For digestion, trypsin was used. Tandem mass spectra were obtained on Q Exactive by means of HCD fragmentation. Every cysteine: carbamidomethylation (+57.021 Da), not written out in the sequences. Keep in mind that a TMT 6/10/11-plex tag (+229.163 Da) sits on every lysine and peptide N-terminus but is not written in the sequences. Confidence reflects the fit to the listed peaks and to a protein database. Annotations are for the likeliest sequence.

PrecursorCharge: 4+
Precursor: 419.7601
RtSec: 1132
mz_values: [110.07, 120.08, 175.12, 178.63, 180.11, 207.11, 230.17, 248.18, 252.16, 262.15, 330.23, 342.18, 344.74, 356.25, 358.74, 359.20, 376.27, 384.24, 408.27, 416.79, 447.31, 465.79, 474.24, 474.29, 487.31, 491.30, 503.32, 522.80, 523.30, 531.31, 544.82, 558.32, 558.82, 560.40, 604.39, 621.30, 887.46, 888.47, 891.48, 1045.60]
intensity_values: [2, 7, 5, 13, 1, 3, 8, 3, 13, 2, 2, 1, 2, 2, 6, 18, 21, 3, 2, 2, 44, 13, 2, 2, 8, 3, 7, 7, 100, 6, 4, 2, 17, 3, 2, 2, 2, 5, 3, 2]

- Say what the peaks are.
  376.27 is y1 | 447.31 is y2 | 560.40 is y3 | 358.74 is b2²⁺ | 408.27 is b3²⁺ | 465.79 is b4²⁺ | 1045.60 is b5 | 523.30 is b5²⁺ | 558.82 is b6²⁺ | 230.17 is whole tag

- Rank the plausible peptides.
  KEVDDAIAK
How sure: almost certain, 99%

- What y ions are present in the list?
  y1, y2 and y3.